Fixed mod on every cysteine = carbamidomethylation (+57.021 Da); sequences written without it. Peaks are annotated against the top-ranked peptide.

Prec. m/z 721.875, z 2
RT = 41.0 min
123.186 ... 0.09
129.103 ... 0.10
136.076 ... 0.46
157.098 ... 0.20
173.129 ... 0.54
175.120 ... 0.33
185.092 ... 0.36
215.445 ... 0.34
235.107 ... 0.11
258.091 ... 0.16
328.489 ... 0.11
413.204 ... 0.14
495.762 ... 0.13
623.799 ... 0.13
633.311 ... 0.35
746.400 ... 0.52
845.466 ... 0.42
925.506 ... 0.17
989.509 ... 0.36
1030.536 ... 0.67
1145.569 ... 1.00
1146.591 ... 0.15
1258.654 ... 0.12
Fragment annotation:
y1	175.12
y5	633.31
y6	746.40
y7	845.47
y9	1030.54
y10	1145.57
y11	1258.65
b2	185.09
b4	413.20
a2	157.10
Suggested sequence: SPIDGQVICQVAR
ID confidence: 99%
Elemental formula: C60H103N19O20S | Calculated mass: 1441.7347 Da | Backbone bonds with an ion: 7 of 12 | Neutral mass: 1441.735 Da | Order taken from the database: S1-P2, G5-Q6, C9-A12

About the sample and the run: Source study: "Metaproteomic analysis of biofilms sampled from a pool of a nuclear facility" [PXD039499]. Sample conditions: organism: biofilm bacterial community (Sphingomonas, Caulobacter, Acidovorax); material: biofilm scraped from pool wall; setting: storage pool for radioactive materials in a nuclear facility. For digestion, trypsin was used. Instrument of acquisition: Q Exactive HF.